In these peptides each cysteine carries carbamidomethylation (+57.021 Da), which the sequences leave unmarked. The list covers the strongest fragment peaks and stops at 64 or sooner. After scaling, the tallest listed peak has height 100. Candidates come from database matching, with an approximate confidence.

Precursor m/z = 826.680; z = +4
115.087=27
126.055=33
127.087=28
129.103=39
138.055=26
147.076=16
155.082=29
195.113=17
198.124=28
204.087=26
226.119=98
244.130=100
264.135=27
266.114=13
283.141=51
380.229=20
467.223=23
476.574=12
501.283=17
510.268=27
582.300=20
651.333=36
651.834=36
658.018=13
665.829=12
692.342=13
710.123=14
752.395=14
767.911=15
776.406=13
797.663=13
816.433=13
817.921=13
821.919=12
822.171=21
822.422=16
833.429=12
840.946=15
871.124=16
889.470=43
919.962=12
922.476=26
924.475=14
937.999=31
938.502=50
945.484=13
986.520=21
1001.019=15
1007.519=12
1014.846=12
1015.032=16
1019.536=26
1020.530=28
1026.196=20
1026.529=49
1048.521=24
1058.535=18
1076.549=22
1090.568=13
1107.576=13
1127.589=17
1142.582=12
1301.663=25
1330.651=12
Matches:
- SRSPRSPPGKPQGPPPQGGNQPQGPPPPPGKPQ [60%]
Precursor neutral mass: 3302.691 Da
Peak annotations:
- y1, 147.076
- y2, 244.130
- precursor-H2O++++, 822.171
- precursor-NH3++++, 822.422
- y17++, 840.946
- y18++, 889.470
- b9, 922.476
- b19-H2O++, 924.475
- y19++, 937.999
- y19++ M+1, 938.502
- y20++, 986.520
- y21++, 1015.032
- y23++, 1127.589

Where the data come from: The origin of the sample is Homo sapiens. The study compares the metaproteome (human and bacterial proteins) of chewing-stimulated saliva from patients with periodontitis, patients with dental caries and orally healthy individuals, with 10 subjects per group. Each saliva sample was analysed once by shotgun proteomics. Fragmentation type: HCD.